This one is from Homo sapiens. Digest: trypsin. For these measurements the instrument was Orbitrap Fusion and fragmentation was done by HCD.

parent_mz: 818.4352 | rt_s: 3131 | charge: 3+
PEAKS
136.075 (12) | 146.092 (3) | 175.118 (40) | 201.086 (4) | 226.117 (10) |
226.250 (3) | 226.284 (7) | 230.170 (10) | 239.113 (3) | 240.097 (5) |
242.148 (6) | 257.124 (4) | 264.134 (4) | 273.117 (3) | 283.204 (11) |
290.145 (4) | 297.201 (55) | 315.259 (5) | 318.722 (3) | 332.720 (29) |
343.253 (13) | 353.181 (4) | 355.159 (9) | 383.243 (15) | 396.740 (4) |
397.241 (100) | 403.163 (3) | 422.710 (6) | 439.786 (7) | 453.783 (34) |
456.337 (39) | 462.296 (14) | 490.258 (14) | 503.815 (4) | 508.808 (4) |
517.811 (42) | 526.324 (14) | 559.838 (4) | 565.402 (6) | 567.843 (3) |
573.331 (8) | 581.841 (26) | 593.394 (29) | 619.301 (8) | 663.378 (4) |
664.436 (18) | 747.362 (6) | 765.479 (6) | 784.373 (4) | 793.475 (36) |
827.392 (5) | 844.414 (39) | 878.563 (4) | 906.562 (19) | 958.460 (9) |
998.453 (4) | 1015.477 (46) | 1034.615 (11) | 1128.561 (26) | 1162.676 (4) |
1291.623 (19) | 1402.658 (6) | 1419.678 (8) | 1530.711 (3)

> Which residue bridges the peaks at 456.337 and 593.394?
With a residue mass of 137.059, histidine (H) matches the gap of 137.057.

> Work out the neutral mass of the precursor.
The neutral mass is 2452.284 Da, from (m/z − 1.00728) × 3.

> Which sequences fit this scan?
* (tmt)-ILHAELQQYLGNPQESLDR - high, 99%

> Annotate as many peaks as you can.
  175.118 y1 +R
  290.145 y2 +D
  490.258 y4 +SL
  619.301 y5 +E
  747.362 y6 +Q
  844.414 y7 +P
  422.710 y7^2+
  958.460 y8 +N
  1015.477 y9 +G
  1128.561 y10 +L
  1291.623 y11 +Y
  1419.678 y12 +Q
  343.253 b1 +(tmt)-I
  456.337 b2 +L
  593.394 b3 +H
  297.201 b3^2+
  664.436 b4 +A
  332.720 b4^2+
  793.475 b5 +E
  397.241 b5^2+
  906.562 b6 +L
  453.783 b6^2+
  1034.615 b7 +Q
  517.811 b7^2+
  1162.676 b8 +Q
  581.841 b8^2+
  663.378 b9^2+ +Y
  273.117 y2-NH3
  827.392 y7-NH3
  998.453 y9-NH3
  1402.658 y12-NH3
  1530.711 y13-NH3
  508.808 b7-H2O^2+
  573.331 b8-NH3^2+
  315.259 a1
  565.402 a3
  765.479 a5
  878.563 a6
  201.086 AE internal
  226.117 PQ internal
  242.148 LQ internal
  257.124 QQ internal
  355.159 PQE internal
  136.075 immonium Y
  230.170 tag ion

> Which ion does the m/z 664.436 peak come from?
What appears at m/z 664.436 is b4, namely the first 4 residues (ILHA), charge 1+.

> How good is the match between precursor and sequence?
With a calculated m/z of 818.4377, the error comes to -3.1 ppm.

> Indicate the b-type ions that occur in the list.
b1, b2, b3, b4, b5, b6, b7, b8 and b9.